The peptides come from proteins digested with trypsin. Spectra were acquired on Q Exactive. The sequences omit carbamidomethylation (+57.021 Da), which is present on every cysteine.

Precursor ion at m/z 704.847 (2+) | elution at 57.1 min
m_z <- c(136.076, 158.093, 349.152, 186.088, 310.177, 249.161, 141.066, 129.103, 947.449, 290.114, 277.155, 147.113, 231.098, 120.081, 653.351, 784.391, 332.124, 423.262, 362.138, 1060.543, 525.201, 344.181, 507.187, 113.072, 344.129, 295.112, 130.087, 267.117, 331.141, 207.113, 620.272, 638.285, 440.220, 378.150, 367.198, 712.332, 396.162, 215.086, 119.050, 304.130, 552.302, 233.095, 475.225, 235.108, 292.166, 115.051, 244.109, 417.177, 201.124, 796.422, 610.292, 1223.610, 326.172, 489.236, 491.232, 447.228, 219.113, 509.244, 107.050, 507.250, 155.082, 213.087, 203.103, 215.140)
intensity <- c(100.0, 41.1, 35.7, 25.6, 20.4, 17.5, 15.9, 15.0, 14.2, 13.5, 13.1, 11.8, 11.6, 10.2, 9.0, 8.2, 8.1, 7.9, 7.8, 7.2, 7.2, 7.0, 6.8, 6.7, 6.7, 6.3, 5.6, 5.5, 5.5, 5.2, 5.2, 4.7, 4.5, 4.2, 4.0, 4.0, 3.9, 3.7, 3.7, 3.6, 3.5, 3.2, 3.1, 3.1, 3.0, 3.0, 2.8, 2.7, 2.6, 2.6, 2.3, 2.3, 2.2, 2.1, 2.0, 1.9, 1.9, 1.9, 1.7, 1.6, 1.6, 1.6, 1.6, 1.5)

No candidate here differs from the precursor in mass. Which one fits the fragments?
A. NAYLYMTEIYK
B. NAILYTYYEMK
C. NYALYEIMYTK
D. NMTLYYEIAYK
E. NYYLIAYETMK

A, peptide NAYLYMTEIYK.

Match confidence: 0.99
Fragment annotation:
129.10 y1-H2O
130.09 y1-NH3
136.08 immonium Y
147.11 y1
158.09 a2
186.09 b2
203.10 int. TE-CO
207.11 int. AY-CO
213.09 int. TE-H2O
215.09 int. MT-H2O
231.10 int. TE
233.10 int. MT
235.11 int. AY
249.16 int. YL-CO
267.12 int. YM-CO
277.16 int. YL
292.17 y2-H2O
295.11 int. YM
310.18 y2
326.17 int. TEI-H2O
331.14 b3-H2O
332.12 b3-NH3
344.13 int. MTE-H2O
344.18 int. TEI
349.15 b3
362.14 int. MTE
378.15 int. YMT-H2O
396.16 int. YMT
423.26 y3
440.22 int. YLY
475.23 int. MTEI
509.24 int. LYMT
525.20 int. YMTE
552.30 y4
653.35 y5
784.39 y6
947.45 y7
1060.54 y8
1223.61 y9